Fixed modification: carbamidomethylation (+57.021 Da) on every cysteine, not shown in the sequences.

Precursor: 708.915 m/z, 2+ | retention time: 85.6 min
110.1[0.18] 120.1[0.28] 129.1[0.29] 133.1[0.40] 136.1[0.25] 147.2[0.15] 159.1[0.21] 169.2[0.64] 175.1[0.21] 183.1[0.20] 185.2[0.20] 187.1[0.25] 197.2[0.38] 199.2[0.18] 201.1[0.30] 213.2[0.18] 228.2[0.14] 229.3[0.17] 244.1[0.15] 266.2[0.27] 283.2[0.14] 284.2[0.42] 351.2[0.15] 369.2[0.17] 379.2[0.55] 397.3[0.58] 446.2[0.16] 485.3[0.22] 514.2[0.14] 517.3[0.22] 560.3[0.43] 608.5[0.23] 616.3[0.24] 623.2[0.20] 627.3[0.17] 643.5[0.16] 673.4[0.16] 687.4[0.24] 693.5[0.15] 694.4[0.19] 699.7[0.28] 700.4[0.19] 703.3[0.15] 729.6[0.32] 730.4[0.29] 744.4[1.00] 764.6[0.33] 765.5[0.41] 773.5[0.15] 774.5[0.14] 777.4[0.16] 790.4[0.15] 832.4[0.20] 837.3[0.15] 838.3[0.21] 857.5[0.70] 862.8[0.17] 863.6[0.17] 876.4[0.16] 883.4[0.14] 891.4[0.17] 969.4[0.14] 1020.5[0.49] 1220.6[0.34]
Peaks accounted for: y1+ = 175.1, y4+ = 446.2, y5+ = 517.3, y6+ = 616.3, y7+ = 687.4, y8+ = 744.4, y9+ = 857.5, y10+ = 1020.5, y12+ = 1220.6, b2+ = 197.2, b3+ = 284.2, b4+ = 397.3, b5+ = 560.3, b6+ = 673.4, b3-H2O+ = 266.2, b4-H2O+ = 379.2, a2+ = 169.2, a4+ = 369.2, Y immonium = 136.1
Candidate: (+26.02)-AVSLYLGAVAATVR (highly likely, 90%)
Modified residues: an acetaldehyde adduct on the N-terminus; Calculated monoisotopic mass: 1415.8136 Da; Intensity explained: 45%; Cleavages seen: 10 of 13

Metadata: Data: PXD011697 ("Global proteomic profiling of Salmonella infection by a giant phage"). Taxon: Salmonella phage SPN3US. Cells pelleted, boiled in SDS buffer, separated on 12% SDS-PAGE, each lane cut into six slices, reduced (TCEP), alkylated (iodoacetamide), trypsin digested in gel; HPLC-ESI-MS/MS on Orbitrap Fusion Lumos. Experimental condition: material: cells; medium: M9CA medium with glucose. The proteins underwent trypsin digestion. For these measurements the instrument was Orbitrap Fusion Lumos. The fragment scans are low resolution (about ±0.5 m/z).